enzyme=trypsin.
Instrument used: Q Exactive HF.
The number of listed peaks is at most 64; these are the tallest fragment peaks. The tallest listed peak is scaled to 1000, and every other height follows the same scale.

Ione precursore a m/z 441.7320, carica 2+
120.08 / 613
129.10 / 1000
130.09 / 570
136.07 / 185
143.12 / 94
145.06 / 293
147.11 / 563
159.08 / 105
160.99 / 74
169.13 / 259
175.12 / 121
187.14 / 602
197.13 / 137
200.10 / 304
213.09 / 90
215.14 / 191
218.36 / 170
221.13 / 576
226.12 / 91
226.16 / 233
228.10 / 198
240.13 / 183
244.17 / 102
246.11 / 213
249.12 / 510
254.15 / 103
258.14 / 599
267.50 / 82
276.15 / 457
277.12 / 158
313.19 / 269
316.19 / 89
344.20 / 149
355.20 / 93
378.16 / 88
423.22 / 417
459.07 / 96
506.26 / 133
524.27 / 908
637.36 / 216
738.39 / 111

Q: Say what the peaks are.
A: y1+ +K 147.11, y2+ +E 276.15, y3+ +F 423.22, y4+ +T 524.27, y5+ +L 637.36, b2+ +SG 145.06, b3+ +T 246.11, y1-H2O+ 129.10, y1-NH3+ 130.09, y2-H2O+ 258.14, y4-H2O+ 506.26, b3-H2O+ 228.10, internal GT 159.08, internal TL-CO 187.14, internal TL-H2O 197.13, internal TL 215.14, internal TF-CO 221.13, internal TF 249.12, internal FE 277.12, internal TLT 316.19, internal TFE 378.16, immonium F 120.08

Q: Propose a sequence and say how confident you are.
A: SGTLTFEK
Confidence in the match: confident

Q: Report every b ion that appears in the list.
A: b2 and b3.

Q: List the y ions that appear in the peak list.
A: y1, y2, y3, y4 and y5.

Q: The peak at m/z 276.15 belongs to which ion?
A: The ion at m/z 276.15 is y2+, corresponding to the last 2 residues (EK), charge 1+.